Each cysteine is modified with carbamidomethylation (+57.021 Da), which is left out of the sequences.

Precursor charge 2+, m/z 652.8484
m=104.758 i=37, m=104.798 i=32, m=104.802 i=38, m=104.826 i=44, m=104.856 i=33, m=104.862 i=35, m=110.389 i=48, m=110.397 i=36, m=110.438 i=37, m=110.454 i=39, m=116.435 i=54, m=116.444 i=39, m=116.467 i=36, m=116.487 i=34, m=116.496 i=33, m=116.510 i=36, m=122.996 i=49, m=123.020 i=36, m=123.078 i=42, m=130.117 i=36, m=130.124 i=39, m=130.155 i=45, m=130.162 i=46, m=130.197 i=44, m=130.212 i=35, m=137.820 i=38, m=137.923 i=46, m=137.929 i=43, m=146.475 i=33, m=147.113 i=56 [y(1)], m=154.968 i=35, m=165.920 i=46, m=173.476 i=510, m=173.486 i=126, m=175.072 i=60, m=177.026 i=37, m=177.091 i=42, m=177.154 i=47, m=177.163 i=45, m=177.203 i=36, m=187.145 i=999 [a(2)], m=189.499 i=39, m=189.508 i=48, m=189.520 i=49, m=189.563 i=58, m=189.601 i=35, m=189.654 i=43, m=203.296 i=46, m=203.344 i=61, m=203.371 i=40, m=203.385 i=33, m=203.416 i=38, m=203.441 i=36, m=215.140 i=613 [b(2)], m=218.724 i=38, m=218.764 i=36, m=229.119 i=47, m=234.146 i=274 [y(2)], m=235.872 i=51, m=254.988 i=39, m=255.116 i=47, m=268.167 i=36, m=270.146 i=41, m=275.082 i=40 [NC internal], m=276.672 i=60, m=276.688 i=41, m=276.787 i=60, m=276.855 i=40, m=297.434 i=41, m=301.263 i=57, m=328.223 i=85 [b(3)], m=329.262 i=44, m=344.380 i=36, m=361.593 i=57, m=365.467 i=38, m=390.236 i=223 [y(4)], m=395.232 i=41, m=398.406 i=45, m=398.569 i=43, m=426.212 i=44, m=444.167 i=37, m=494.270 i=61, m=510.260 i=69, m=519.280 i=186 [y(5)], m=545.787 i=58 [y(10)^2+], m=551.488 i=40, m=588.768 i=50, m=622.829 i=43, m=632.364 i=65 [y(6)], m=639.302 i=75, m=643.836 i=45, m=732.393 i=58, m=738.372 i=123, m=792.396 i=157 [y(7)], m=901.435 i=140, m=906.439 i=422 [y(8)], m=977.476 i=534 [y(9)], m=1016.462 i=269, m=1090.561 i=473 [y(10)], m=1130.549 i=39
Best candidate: TLLANCIEGVSK
Posterior probability: 0.99
Close rivals: none close
Formula: C55H97N15O19S
Mass error: +1.3 ppm
Share of listed intensity explained: 47%
Bond coverage: 9 of 11
Taxon: Nitratidesulfovibrio vulgaris

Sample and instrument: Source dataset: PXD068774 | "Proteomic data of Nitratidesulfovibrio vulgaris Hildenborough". Biological source: Nitratidesulfovibrio vulgaris str. Hildenborough. Proteolytic enzyme: trypsin. Setup: Orbitrap Fusion, HCD.